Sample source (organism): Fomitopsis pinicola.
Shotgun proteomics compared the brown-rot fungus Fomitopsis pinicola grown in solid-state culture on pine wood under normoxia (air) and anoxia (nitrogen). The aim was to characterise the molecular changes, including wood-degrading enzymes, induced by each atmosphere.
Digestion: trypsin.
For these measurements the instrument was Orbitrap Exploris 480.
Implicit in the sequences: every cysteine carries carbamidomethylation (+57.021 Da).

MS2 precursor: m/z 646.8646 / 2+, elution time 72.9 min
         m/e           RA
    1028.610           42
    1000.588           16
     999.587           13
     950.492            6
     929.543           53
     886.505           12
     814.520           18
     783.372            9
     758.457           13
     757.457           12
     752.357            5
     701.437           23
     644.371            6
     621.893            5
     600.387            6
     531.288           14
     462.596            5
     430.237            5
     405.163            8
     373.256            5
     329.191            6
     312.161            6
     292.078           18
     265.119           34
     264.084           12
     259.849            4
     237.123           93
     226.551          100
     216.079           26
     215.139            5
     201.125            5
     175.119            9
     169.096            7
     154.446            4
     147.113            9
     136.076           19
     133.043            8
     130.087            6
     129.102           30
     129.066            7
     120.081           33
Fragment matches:
175.119 y1
373.256 y3
600.387 y5
701.437 y6
814.520 y7
929.543 y8
1028.610 y9
265.119 b2
237.123 a2
215.139 int LT
136.076 immonium Y
Rank 1: TYVDLTNIVVR (99%)
Monoisotopic mass: 1291.7136 Da
Explained intensity: 43%
Bond coverage: 7 of 10
Source protein: Peptide hydrolase (FOMPIDRAFT_1060019, S8E916)
Neutral mass: 1291.715 Da
Residues whose order the peaks leave open: T1-Y2, N7-I8
Likely also present: CMLELLTTPGR [z=2] - b2 292.078, y3 329.191, b3 405.163, y5 531.288, y6 644.371, y7 757.457, y8 886.505, y9 999.587